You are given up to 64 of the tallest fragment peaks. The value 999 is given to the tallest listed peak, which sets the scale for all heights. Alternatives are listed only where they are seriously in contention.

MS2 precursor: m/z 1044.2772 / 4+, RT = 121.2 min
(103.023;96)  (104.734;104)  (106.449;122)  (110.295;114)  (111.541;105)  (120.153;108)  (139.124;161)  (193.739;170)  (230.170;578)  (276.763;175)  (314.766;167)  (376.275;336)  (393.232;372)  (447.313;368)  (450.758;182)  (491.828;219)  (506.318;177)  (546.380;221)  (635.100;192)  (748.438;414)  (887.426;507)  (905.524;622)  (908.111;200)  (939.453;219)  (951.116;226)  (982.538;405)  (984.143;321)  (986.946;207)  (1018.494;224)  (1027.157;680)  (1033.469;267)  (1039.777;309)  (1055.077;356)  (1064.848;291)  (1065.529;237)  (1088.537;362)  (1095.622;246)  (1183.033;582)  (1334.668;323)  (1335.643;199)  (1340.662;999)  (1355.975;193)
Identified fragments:
y1 +K[TMT6plex]	376.28
y2 +A	447.31
y3 +V	546.38
y5 +SD	748.44
y7 +AY	982.54
y8 +I	1095.62
y12^2	905.52
y15^2 +PSD	1055.08
b1 +[TMT6plex]-Y	393.23
b2 +L	506.32
b15^2	1033.47
b18^2 +PSD	1183.03
b19^3 +K[TMT6plex]	908.11
b20^3 +E	951.12
b21^3 +V	984.14
b22^3 +E	1027.16
b23^3 +I	1064.85
b24^3 +A	1088.54
precursor-H2O^4	1039.78
intact tag	230.17
First choice: [TMT6plex]-YLTNAYSRDEFTNTC[Carbamidomethyl]PSDK[TMT6plex]EVEIAYSDVAK[TMT6plex], probable
Mods: a TMT 6/10/11-plex tag on the N-terminus, carbamidomethylation on C15, a TMT 6/10/11-plex tag on K19 and a TMT 6/10/11-plex tag on K30; Theoretical neutral mass: 4173.0821 Da; Precursor mass error: -0.6 ppm; Matched intensity: 59%; Cleavages seen: 14 of 29; Protein's organism: Felis catus; Observed mass: 4173.080 Da

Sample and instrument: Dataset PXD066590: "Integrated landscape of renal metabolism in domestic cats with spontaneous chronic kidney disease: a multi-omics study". Organism of origin: Felis catus. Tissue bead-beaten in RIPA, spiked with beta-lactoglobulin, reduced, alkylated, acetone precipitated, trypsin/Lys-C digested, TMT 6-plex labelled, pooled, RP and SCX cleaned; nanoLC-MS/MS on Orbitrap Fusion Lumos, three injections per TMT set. The sample was digested using trypsin. Measurements were performed with Orbitrap Fusion Lumos as the instrument.